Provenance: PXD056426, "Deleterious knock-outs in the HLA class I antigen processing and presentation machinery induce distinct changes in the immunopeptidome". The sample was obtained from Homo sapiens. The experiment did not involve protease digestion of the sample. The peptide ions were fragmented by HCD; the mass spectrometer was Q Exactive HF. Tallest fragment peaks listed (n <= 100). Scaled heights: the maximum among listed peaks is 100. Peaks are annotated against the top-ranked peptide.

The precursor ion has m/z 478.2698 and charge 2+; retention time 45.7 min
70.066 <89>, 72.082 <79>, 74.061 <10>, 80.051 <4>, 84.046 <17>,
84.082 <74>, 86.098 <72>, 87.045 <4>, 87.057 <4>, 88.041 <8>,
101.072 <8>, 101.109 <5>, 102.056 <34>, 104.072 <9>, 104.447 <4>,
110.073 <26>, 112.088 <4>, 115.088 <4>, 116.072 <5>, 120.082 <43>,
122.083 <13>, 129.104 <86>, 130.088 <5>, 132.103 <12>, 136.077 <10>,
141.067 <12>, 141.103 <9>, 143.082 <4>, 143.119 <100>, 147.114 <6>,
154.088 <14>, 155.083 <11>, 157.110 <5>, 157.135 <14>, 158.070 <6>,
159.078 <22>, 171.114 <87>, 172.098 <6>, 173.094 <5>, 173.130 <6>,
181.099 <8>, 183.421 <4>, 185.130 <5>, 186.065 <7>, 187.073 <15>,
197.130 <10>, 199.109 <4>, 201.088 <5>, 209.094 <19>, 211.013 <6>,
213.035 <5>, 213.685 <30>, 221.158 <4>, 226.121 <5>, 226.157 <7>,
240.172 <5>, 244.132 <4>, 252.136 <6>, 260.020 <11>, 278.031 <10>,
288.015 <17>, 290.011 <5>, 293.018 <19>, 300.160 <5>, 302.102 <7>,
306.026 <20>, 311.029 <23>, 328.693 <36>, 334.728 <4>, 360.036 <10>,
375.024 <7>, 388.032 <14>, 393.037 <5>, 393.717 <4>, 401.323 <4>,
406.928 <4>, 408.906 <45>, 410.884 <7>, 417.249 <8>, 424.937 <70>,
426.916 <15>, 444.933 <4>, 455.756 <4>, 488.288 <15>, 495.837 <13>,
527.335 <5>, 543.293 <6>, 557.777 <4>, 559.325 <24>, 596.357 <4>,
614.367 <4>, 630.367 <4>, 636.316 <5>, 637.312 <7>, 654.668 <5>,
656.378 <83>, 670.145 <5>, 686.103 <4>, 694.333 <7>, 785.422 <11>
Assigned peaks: 132.103 y1 | 417.249 y3 | 488.288 y4 | 559.325 y5 | 656.378 y6 | 328.693 y6^2+ | 785.422 y7 | 171.114 b2 | 300.160 b3 | 143.119 a2 | 70.066 immonium P | 72.082 immonium V | 84.046 immonium E-18 | 86.098 immonium L/I | 102.056 immonium E | 112.088 immonium R-17
Best match: AVEPAAREL 0.99
Mods: none
Share of listed intensity explained: 41%
Bonds covered: 6 of 8
Precursor neutral mass: 954.525 Da